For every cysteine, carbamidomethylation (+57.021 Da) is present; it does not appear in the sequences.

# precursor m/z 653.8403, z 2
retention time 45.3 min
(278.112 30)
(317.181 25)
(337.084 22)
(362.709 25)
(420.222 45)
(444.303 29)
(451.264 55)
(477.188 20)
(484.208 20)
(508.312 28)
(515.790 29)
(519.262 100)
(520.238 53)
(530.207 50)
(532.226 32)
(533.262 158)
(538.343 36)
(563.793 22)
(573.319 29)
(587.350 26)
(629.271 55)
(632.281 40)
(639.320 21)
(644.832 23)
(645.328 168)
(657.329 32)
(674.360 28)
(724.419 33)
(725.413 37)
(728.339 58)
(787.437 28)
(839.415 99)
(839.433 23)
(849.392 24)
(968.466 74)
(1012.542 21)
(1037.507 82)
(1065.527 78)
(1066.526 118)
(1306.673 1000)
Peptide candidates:
1) YNEILDDLRR (probable, 90%)
Mass error: -1.3 ppm
Share of listed intensity explained: 50%
From protein: Keratin, type I cytoskeletal 18 (LOC113050357, A0A6P6K9X8)
Residues: 137-146
Precursor neutral mass: 1305.666 Da
Order not fixed by the main ion series: Y1-N2, E3-I4, L8-R10
Interpreted peaks:
1306.673,precursor+
645.328,precursor-NH3++
520.238,b4+
657.329,y5-NH3+
278.112,b2+
444.303,y3+
787.437,y6+
674.360,y5+
644.832,precursor-H2O++
563.793,y9-NH3++
1012.542,y8-NH3+

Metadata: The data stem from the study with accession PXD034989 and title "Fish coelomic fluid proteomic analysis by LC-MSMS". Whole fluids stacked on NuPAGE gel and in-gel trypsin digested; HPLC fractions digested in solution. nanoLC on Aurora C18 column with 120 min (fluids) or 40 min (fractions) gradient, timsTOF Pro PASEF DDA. enzyme=trypsin. Recorded on timsTOF Pro.